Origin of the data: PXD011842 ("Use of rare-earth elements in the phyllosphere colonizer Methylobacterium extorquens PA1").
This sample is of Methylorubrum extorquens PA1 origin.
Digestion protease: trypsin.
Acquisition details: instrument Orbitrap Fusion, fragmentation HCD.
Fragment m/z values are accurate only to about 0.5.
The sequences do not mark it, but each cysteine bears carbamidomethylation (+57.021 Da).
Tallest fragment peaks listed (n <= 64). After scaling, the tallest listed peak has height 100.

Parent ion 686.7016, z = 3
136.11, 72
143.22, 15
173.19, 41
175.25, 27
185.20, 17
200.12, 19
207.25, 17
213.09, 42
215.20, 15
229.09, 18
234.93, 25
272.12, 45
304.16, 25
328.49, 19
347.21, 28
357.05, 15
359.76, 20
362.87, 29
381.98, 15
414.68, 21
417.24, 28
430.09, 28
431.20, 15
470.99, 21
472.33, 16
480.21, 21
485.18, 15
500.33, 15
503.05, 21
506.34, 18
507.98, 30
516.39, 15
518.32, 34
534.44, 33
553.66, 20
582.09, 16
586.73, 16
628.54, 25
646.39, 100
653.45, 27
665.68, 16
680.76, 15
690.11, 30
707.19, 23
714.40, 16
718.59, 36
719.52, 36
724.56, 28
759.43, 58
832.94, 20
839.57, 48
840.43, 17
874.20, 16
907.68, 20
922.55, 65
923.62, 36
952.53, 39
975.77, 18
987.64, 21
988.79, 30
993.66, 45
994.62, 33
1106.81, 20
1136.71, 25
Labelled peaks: y5 (646.39) | immonium Y (136.11) | y7 (922.55) | y6 (759.43) | b8 (839.57) | y8 (993.66) | b9 (952.53) | y7 iso1 (923.62) | y4 (518.32) | y8 iso1 (994.62) | y3 (417.24) | y1 (175.25) | y2 (304.16) | b11 (1136.71) | b13^2 (707.19) | y9 (1106.81) | b2 (229.09) | b8 iso1 (840.43) | y4-18 (500.33) | p-18^3 (680.76)
Peptide: LDPDQAQALIAYLQTLER
Estimated probability: 99%
Runners-up: none in contention
Modifications: none
Monoisotopic mass: 2057.0793 Da
Mass error: +1.8 ppm
Cleavages seen: 11 of 17
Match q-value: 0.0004
Precursor neutral mass: 2057.083 Da
Order taken from the database: L1-D2, P3-A8